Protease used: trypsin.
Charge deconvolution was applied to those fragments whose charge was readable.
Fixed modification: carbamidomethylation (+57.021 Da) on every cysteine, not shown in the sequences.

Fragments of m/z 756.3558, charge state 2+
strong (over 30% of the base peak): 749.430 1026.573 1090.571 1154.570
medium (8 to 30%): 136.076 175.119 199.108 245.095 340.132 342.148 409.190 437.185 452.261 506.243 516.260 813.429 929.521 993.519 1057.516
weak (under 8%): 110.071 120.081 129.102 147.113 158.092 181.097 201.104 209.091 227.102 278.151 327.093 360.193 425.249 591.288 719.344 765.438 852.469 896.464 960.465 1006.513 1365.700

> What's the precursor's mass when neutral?
Neutral mass = 2 × (m/z − 1.00728) = 1510.697 Da.

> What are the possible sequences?
EPMPPM(+15.99)PSLPPM(+15.99)R
Chance of being right: 99%

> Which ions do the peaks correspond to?
y10-64 1090.571
y10 1154.570
y7-64 749.430
y7 813.429
y9-64 993.519
y4 516.260
b3-18 340.132
y1 175.119
y4-64 452.261
PPM(+15.99) internal 342.148
b4-18 437.185
y9 1057.516
a2 199.108
y8-64 896.464
b2 227.102
b2-18 209.091
y1-17 158.092
y8 960.465

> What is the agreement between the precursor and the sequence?
Referenced to the computed m/z of 756.3564, the error is -0.8 ppm.

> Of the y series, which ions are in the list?
y1, y4, y7, y8, y9 and y10.

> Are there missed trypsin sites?
No.